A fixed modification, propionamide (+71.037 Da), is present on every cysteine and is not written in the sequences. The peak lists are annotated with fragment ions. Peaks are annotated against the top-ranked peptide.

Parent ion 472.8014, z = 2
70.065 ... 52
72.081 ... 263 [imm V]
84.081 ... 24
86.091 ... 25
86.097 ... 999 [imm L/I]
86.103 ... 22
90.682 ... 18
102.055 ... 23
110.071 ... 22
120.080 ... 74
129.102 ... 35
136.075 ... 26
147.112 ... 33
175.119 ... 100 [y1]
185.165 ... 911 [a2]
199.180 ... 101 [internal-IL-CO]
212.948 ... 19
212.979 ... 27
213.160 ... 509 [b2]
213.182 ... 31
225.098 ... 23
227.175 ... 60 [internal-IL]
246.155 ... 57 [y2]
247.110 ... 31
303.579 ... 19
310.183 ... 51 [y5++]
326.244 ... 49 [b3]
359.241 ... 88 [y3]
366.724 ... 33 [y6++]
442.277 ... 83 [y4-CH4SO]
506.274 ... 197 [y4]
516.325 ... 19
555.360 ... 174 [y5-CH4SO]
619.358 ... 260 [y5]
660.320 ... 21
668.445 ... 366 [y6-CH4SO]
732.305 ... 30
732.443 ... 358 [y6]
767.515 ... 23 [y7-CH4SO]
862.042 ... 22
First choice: LVILM[Oxidation]LAR (99%)
Molecular formula: C43H81N11O10S | Theoretical neutral mass: 943.5889 Da | Share of listed intensity explained: 89% | Bonds covered: 6 of 7 | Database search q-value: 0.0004 | Stretches of unproven order: L1-V2

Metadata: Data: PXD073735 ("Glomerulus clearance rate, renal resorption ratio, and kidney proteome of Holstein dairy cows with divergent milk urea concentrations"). The material is from Bos taurus. The sample: strain: German Holstein; material: kidney cortex and medulla; medium: total mixed ration, 15% crude protein. Cleaved with trypsin. The measurements were made on Q Exactive HF.